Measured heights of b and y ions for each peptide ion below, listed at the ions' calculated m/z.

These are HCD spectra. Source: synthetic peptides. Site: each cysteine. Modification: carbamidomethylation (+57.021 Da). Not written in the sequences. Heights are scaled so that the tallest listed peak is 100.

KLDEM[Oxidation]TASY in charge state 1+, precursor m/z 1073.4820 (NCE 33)
269.1132	14	y2
357.2133	74	b3
441.1980	18	y4
486.2558	60	b4
588.2334	13	y5
633.2913	31	b5
734.3389	36	b6
805.3760	100	b7
892.4081	64	b8

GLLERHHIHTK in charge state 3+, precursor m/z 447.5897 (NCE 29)
147.1128	11	y1
171.1128	10	b2
248.1605	14	y2
284.1969	2	b3
318.1848	16	y5²⁺
353.7034	1	b6²⁺
385.2194	15	y3
386.7143	2	y6²⁺
422.2328	9	b7²⁺
464.7648	9	y7²⁺
478.7749	4	b8²⁺
498.3035	8	y4
529.2861	24	y8²⁺
547.3043	17	b9²⁺
569.3406	6	b5
585.8282	100	y9²⁺
597.8282	5	b10²⁺
635.3624	6	y5
706.3995	17	b6
772.4213	2	y6
843.4584	7	b7
956.5425	10	b8

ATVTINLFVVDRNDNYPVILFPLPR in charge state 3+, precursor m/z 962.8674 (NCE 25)
173.0921	19	b2
175.1190	23	y1
272.1717	10	y2
373.2082	46	b4
482.3085	53	y4
526.3368	41	y9²⁺
600.3351	13	b6
629.3770	47	y5
713.4192	18	b7
742.4610	34	y6
855.5451	30	y7
857.4754	28	y14²⁺
914.9888	18	y15²⁺
918.4680	33	b16²⁺
1014.0573	28	y17²⁺
1051.6663	100	y9
1087.5914	46	y18²⁺
1144.1335	17	y19²⁺
1257.6970	22	y21²⁺

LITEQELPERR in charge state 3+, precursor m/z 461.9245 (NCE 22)
166.1137	1	y2²⁺
175.1190	1	y1
227.1754	9	b2
328.2231	1	b3
331.2201	1	y2
335.7034	1	y5²⁺
400.2247	1	y6²⁺
464.2540	2	y7²⁺
528.7753	4	y8²⁺
579.2991	100	y9²⁺
635.8411	11	y10²⁺

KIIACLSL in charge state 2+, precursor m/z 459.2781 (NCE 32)
132.1019	88	y1
213.6574	2	b4²⁺
219.1339	98	y2
242.1863	10	b2
293.6727	10	b5²⁺
332.2180	7	y3
355.2704	30	b3
393.7307	9	b7²⁺
426.3075	28	b4
492.2487	3	y4
563.2858	2	y5
586.3381	100	b5
699.4222	45	b6
786.4542	19	b7